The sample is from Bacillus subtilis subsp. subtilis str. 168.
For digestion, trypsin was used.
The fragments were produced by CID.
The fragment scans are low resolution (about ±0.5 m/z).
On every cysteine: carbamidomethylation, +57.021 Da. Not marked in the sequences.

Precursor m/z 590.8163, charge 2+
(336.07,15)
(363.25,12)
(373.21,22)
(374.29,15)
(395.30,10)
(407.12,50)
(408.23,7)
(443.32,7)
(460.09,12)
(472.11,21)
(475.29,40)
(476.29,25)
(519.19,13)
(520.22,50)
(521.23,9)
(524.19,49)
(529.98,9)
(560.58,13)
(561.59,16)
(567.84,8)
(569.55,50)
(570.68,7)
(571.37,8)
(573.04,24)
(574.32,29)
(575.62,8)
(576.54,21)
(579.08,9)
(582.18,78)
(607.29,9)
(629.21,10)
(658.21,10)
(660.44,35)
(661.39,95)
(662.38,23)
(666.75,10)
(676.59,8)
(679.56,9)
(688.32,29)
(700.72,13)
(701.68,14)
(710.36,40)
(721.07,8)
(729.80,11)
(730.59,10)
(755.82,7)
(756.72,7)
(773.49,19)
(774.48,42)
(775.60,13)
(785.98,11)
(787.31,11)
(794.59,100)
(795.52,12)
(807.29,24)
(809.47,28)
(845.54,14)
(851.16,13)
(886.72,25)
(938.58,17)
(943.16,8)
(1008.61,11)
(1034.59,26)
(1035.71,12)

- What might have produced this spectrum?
  [+43.0058]-EYAISVTQVK [90%]

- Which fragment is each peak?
  336.07 b2, 407.12 b3, 408.23 b3 isotope, 475.29 y4, 520.22 b4, 521.23 b4 isotope, 574.32 y5, 582.18 precursor-H2O²⁺, 607.29 b5, 661.39 y6, 662.38 y6 isotope, 688.32 b6-H2O, 774.48 y7, 775.60 y7 isotope, 807.29 b7, 845.54 y8, 1008.61 y9, 1034.59 b9, 1035.71 b9 isotope